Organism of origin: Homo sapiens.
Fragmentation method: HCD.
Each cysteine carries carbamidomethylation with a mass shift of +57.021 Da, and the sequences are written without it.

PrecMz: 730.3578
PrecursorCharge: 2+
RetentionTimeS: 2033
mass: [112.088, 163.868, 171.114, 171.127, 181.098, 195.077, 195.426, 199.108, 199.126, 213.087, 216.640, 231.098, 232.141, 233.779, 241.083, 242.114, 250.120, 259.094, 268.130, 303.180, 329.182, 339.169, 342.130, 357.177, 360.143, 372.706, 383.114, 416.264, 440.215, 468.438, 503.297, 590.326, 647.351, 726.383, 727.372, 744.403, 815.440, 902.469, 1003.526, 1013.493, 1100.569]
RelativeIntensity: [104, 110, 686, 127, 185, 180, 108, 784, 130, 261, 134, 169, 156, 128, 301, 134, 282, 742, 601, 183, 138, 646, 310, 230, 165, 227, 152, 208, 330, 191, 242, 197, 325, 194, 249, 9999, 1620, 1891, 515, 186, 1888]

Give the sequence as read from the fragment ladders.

Neutral precursor mass: 1458.701 Da, from m/z 730.3578 at charge 2+.

Series: y; read from: C-terminus; start: water plus a proton (19.018):
y2 232.141: +213.123 = a gap that may be G + R, or N + V (this step gives no order)
y3 303.180: +71.039 = A
y4 416.264: +113.084 = L/I
y5 503.297: +87.033 = S
y6 590.326: +87.029 = S
y7 647.351: +57.025 = G
y8 744.403: +97.052 = P
y9 815.440: +71.037 = A
y10 902.469: +87.029 = S
y11 1003.526: +101.057 = T
y12 1100.569: +97.043 = P
From the end of the y ladder to the whole peptide (MH+): 359.14 = a stretch that the mass alone does not identify

Start at 1.007 (a proton) and follow the b series from the N-terminus:
b2 259.094: +258.087 = a gap consistent with E + E
b3 360.143: +101.049 = T

Together the steps give [gap 258.087]TPTSAPGSSLA[gap 213.123], with each open stretch written as its mass. L is written for L/I.

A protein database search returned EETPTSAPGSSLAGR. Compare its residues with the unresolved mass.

- EE: calculated 258.085, observed 258.087
- GR: calculated 213.123, observed 213.123
Whole peptide: calculated 1458.695 Da, measured 1458.701.

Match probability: 99%
Peak identities: Imm-R-NH3 at 112.088 | int TP-CO at 171.114 | int TP-H2O at 181.098 | int TP at 199.108 | a2+ at 231.098 | y2+ at 232.141 | b2-H2O+ at 241.083 | int PGS at 242.114 | b2+ at 259.094 | y3+ at 303.180 | int SLAG at 329.182 | b3-H2O+ at 342.130 | int PTSA at 357.177 | b3+ at 360.143 | y8++ at 372.706 | y4+ at 416.264 | y5+ at 503.297 | y6+ at 590.326 | y7+ at 647.351 | y8-H2O+ at 726.383 | y8-NH3+ at 727.372 | y8+ at 744.403 | y9+ at 815.440 | y10+ at 902.469 | y11+ at 1003.526 | y12+ at 1100.569